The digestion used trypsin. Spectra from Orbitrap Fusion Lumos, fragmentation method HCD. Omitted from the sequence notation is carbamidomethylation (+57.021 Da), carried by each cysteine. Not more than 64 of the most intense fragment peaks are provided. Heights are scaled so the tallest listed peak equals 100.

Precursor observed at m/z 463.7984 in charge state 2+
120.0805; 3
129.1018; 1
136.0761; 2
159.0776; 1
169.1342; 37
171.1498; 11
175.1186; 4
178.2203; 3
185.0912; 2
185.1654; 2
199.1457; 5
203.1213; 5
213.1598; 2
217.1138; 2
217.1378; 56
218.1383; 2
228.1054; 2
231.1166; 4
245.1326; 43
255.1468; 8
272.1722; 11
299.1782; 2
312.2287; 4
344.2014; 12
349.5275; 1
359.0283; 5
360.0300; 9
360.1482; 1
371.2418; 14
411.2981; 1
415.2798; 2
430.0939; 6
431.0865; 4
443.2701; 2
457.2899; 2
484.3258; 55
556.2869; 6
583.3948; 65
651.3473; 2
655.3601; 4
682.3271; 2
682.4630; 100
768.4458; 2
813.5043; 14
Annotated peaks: 171.1498 (internal VV-CO), 175.1186 (y1), 185.1654 (internal VL-CO), 199.1457 (internal VV), 203.1213 (internal MV-CO), 213.1598 (internal VL), 217.1378 (a2), 231.1166 (internal MV), 245.1326 (b2), 255.1468 (y2-NH3), 272.1722 (y2), 312.2287 (internal VVL), 344.2014 (b3), 371.2418 (y3), 411.2981 (internal VVLV), 443.2701 (b4), 484.3258 (y4), 583.3948 (y5), 682.4630 (y6), 813.5043 (y7)
First choice: LMVVLVPR (confident, 99%)
Formula: C43H79N11O9S | Calculated mass: 925.5783 Da | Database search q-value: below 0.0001 | Observed mass: 925.582 Da | Residues the ladder does not order: none